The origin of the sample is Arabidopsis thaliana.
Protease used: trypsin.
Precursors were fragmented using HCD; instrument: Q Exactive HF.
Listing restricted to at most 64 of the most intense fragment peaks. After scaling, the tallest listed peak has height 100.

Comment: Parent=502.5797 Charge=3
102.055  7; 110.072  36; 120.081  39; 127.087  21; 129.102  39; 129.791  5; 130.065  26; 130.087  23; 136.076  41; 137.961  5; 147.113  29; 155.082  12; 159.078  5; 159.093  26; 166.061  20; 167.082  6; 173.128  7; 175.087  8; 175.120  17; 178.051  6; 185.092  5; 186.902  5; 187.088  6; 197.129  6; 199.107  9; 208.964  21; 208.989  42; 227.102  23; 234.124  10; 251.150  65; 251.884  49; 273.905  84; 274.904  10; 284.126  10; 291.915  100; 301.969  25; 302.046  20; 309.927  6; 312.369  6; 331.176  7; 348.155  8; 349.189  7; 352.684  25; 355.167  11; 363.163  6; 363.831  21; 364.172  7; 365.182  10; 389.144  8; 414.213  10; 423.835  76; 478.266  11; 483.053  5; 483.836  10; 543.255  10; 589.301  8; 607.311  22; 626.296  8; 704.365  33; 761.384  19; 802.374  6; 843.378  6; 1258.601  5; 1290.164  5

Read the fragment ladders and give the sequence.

The precursor at m/z 502.5797, charge 3+, has a neutral mass of 1504.717 Da.

y ladder as read from the C-terminus, with water plus a proton (19.018) as the base:
y1 147.113: +128.095 = K
y? 365.182: +218.069 = tentatively A + M(+15.99), or M + S, order unknown
y? 478.266: +113.084 = L/I
y? 607.311: +129.045 = E
y? 704.365: +97.054 = P
y? 761.384: +57.019 = G
MH+ minus the last y ion: 744.34 = a gap of unknown composition

b ions, from the N-terminus, starting at a proton (1.007):
b2 251.150: +250.143 = tentatively H + L/I, order unknown
b3 414.213: +163.063 = Y
b4 543.255: +129.042 = E
b? 802.374: +259.119 = tentatively C(+57.02) + V, or K + M, or M + Q, order unknown

Across the two ladders, b 543.255 to the complement of y 761.384: 202.09 = tentatively A + M, or T + T, order unknown

Putting the steps together: (250.143 Da)YE(202.09 Da)GPEL(218.069 Da)K. This is not a full sequence. I and L are not distinguished.

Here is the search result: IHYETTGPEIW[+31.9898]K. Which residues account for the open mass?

The gap of 250.143 is IH, calculated 250.143.
The gap of 202.09 is TT, calculated 202.095.
The gap of 218.069 is W[+31.9898], calculated 218.069.
Peptide mass: 1504.720 Da (calculated).

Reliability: 90%
Labelled peaks: immonium E 102.055, immonium H 110.072, y1-H2O 129.102, y1-NH3 130.087, immonium Y 136.076, y1 147.113, immonium W 159.093, b2 251.150, GPE internal 284.126, y2-NH3 348.155, y5(2+) 352.684, b6-H2O(2+) 364.172, y2 365.182, b3 414.213, y3 478.266, b4 543.255, y4-H2O 589.301, y4 607.311, b5-H2O 626.296, y5 704.365, y6 761.384, b7 802.374